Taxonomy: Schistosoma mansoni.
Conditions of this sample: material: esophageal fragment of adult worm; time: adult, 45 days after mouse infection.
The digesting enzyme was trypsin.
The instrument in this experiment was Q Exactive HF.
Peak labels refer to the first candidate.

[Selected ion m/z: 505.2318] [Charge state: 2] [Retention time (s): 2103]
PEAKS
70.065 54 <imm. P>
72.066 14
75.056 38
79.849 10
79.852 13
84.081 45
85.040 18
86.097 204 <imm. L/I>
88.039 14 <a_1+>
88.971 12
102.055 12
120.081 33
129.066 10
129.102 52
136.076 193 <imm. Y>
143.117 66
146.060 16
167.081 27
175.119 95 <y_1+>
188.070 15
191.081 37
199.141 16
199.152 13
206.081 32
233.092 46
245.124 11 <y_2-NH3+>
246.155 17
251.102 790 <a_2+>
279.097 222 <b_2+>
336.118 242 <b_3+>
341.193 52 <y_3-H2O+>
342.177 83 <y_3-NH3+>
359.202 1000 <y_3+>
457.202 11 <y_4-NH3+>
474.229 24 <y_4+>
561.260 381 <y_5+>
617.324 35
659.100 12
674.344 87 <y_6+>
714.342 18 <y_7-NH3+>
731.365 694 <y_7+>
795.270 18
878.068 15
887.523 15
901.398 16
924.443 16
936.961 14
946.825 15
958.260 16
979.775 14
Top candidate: DYGISDPSR
How sure: 0.99
Other candidates: nothing close
Protein match: Annexin (A0A3Q0KHN3) | Location: 146-154